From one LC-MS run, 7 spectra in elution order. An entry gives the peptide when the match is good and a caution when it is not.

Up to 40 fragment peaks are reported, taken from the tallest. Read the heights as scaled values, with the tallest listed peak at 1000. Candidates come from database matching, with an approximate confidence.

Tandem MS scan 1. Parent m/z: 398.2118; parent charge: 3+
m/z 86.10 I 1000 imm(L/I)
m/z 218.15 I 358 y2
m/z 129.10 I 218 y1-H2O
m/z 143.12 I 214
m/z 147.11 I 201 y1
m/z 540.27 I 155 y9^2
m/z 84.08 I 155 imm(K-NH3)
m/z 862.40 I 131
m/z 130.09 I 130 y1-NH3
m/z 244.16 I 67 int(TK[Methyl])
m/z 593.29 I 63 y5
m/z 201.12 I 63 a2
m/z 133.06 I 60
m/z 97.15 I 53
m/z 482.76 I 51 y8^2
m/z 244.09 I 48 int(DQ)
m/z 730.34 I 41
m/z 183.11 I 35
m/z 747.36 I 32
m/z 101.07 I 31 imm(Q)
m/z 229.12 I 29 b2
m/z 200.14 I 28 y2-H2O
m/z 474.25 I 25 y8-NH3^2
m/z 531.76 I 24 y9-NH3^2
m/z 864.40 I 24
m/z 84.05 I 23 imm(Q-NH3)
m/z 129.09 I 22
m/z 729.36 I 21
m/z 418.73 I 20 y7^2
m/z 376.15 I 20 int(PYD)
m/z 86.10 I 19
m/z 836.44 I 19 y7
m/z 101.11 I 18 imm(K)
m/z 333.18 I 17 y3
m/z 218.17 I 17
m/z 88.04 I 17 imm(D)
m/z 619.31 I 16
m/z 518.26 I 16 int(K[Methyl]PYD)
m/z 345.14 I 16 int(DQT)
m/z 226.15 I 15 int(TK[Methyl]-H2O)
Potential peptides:
1. IDQTK[Methyl]PYDAK: 85%
2. anything else: 15%
Mods: methylation on K5; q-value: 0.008

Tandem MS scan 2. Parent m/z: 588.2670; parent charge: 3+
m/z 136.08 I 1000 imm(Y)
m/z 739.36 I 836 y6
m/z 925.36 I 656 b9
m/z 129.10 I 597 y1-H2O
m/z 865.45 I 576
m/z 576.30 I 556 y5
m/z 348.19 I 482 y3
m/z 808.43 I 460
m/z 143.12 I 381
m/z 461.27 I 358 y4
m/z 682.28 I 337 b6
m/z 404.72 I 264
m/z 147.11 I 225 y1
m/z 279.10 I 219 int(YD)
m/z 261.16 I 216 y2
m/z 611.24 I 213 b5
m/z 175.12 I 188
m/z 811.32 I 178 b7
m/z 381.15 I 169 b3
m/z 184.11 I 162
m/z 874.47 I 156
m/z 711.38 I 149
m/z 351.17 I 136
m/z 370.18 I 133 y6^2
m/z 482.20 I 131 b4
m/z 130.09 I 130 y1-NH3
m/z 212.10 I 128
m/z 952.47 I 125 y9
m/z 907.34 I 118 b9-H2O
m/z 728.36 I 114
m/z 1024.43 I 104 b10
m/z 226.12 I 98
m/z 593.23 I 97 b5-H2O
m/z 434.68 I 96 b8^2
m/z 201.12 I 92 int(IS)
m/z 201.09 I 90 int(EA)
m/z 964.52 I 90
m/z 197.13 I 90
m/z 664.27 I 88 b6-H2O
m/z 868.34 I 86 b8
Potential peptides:
1. [Carbamidomethyl]-GEHTEAEGGVYDISNK: 40%
2. GEH[Carbamidomethyl]TEAEGGVYDISNK: 25%
3. GE[Carbamidomethyl]HTEAEGGVYDISNK: 5%
4. anything else: 30%
The peaks do not settle the modification site.

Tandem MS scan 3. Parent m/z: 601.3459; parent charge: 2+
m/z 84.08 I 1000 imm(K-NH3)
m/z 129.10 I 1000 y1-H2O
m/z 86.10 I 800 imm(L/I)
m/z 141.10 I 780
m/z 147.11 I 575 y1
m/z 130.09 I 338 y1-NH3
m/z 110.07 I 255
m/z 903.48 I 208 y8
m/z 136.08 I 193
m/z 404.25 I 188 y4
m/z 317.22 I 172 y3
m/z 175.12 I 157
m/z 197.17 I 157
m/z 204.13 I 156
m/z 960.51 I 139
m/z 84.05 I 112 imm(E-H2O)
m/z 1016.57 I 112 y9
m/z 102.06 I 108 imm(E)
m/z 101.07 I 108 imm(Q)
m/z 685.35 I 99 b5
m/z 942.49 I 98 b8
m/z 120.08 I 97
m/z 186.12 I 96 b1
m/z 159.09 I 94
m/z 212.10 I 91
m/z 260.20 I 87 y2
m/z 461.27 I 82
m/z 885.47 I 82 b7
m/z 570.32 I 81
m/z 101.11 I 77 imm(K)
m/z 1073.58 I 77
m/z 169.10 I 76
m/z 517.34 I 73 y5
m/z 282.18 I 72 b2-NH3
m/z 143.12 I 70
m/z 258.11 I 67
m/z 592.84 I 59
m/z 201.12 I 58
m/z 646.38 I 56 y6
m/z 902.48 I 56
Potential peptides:
1. [Carbamidomethyl]-KLEQEISGLK: 70%
2. anything else: 30%

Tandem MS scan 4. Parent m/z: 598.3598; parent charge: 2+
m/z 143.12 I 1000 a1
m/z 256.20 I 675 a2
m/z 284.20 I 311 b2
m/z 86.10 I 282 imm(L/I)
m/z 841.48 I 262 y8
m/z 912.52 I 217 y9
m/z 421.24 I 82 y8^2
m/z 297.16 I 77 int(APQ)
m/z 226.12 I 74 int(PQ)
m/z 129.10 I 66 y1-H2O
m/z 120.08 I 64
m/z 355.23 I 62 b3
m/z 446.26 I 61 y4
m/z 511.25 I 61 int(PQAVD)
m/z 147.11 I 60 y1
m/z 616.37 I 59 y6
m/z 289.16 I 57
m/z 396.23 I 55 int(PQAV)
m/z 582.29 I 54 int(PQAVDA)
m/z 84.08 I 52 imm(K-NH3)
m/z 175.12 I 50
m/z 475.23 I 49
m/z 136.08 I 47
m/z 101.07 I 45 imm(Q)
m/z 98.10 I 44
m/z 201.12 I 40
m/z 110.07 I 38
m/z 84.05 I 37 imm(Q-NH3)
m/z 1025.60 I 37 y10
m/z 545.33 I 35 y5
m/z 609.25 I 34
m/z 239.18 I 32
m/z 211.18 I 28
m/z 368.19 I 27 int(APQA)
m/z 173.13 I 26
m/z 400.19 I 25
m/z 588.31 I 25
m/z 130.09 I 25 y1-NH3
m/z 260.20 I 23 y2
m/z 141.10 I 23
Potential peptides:
1. [Carbamidomethyl]-ILAPQAVDALK: 85%
2. anything else: 15%
Mods: carbamidomethylation on the N-terminus; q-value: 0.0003

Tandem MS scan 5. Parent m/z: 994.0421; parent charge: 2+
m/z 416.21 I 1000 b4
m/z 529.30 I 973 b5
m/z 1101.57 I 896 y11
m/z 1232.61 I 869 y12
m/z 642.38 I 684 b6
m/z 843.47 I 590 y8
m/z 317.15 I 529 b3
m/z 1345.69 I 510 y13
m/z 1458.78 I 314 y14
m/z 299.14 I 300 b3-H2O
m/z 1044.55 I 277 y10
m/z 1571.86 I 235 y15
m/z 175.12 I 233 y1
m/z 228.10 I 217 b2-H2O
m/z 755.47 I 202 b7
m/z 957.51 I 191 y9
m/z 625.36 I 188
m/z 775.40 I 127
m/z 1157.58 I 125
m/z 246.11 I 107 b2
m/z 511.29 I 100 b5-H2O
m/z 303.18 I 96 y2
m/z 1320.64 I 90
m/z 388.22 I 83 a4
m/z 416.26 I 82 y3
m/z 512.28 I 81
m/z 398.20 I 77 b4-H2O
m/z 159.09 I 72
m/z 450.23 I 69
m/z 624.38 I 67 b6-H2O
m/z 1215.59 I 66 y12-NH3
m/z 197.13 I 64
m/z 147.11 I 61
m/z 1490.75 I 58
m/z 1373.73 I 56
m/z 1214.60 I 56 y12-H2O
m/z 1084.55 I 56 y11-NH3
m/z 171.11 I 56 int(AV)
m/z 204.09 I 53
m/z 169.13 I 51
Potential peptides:
1. [Carbamidomethyl]-STAVLLIMGSNPSGSVLQR: 60%
2. anything else: 40%

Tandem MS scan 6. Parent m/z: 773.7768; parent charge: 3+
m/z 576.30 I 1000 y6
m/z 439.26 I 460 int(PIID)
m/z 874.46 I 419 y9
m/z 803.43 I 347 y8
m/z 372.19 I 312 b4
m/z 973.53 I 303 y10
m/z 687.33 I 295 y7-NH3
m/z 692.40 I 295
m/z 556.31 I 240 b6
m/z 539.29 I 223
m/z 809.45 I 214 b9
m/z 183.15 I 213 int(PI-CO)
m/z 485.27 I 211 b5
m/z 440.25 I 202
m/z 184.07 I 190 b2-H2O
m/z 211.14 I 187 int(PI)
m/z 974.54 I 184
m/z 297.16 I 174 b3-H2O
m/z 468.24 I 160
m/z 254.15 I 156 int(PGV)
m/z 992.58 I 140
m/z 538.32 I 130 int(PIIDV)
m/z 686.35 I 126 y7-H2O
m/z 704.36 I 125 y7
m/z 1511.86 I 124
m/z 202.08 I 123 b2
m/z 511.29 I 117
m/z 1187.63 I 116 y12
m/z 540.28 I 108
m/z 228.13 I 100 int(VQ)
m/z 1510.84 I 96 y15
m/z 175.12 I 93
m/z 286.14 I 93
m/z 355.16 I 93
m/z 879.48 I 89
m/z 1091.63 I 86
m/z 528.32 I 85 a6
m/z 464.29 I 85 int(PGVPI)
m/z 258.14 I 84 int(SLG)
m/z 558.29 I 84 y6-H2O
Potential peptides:
1. [Carbamidomethyl]-GSLGLAPGVPIIDVVAVQPSGTSK: 40%
2. anything else: 60%

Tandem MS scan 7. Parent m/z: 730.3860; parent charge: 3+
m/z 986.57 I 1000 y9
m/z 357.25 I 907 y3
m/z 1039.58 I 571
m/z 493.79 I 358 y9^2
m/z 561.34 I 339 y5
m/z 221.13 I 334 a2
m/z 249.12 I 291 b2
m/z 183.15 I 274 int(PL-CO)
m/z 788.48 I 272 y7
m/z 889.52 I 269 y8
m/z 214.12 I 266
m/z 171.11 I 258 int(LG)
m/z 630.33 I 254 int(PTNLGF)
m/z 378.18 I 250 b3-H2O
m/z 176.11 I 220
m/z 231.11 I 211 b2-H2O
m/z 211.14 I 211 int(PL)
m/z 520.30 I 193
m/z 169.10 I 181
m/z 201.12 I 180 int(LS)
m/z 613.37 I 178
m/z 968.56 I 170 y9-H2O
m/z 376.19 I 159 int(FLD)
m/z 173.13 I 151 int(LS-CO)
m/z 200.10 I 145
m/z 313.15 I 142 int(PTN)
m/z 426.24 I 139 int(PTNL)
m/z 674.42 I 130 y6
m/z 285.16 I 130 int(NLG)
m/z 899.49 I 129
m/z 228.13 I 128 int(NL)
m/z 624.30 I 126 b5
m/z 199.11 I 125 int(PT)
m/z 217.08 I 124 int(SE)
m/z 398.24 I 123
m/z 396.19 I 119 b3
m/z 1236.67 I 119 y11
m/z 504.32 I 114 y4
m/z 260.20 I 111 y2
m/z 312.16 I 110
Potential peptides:
1. FTFLDSELSYPTNLGFPLK: 99%
Mods: none; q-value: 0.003

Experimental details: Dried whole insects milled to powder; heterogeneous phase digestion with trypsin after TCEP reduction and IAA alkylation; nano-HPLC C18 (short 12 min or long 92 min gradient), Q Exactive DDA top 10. The protease used was trypsin. Source instrument: Q Exactive HF.